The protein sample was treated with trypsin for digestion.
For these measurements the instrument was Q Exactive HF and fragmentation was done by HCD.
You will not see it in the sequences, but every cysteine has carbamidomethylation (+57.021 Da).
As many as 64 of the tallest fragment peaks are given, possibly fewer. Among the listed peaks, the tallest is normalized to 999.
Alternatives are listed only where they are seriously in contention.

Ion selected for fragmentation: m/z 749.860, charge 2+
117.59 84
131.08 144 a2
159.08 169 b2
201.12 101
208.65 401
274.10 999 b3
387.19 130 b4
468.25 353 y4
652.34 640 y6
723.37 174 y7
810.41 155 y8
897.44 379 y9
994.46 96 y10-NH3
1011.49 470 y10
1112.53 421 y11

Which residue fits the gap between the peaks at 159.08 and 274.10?
Subtraction gives 115.02, which matches the residue mass of aspartate (D) (115.03).

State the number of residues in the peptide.
Its length is 15 residues.

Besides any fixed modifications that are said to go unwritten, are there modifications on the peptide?
Nope.

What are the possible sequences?
SADLTNSSAPSPSHK (confidence 99%)

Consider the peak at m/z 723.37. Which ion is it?
That peak, m/z 723.37, is y7: the last 7 residues (APSPSHK), charge 1+.

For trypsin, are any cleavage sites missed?
No missed cleavages.